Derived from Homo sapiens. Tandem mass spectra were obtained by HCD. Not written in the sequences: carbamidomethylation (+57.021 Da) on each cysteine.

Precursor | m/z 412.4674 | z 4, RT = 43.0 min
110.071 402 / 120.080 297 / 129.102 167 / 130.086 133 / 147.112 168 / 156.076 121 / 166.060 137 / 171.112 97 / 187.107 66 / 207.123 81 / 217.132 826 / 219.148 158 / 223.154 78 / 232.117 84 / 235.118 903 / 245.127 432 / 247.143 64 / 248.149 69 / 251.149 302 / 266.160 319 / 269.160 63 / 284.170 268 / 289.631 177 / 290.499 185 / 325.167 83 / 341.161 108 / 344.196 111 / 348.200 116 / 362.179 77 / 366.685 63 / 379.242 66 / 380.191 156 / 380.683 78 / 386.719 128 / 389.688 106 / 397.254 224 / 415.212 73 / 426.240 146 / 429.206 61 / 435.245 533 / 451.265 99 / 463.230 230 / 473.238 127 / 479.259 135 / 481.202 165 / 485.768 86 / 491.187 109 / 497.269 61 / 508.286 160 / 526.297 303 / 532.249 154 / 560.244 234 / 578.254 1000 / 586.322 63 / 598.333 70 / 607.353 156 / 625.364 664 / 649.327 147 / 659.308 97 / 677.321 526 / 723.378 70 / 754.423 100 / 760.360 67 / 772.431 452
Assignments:
- 147.112: y1
- 284.170: y2
- 397.254: y3
- 526.297: y4
- 625.364: y5
- 772.431: y6
- 386.719: y6(2+)
- 435.245: y7(2+)
- 290.499: y7(3+)
- 485.768: y8(2+)
- 235.118: b2
- 348.200: b3
- 463.230: b4
- 232.117: b4(2+)
- 578.254: b5
- 289.631: b5(2+)
- 677.321: b6
- 389.688: b7(2+)
- 129.102: y1-18
- 130.086: y1-17
- 266.160: y2-18
- 379.242: y3-18
- 508.286: y4-18
- 607.353: y5-18
- 754.423: y6-18
- 426.240: y7-18(2+)
- 560.244: b5-18
- 659.308: b6-18
- 760.360: b7-18
- 380.683: b7-18(2+)
- 429.206: b8-18(2+)
- 207.123: a2
- 649.327: a6
- 217.132: PF-28 internal
- 219.148: FV-28 internal
- 223.154: HL-28 internal
- 245.127: PF internal
- 247.143: FV internal
- 251.149: HL internal
- 344.196: PFV internal
- 362.179: ELH-18 internal
- 380.191: ELH internal
- 473.238: PFVE internal
- 479.259: VELH internal
- 481.202: HLDD internal
- 586.322: PFVEL internal
- 723.378: PFVELH internal
- 110.071: imm. H
- 120.080: imm. F
Peptide candidates: {"PHLDDVTPFVELHK": 0.99}
Modified residues: none | Matched intensity: 89% | From protein: Isopentenyl-diphosphate delta-isomerase 2 (IDI2, Q9BXS1) | Location: 210-223 | Protein's organism: Homo sapiens | Precursor neutral mass: 1645.840 Da | Residues whose order the peaks leave open: P1-H2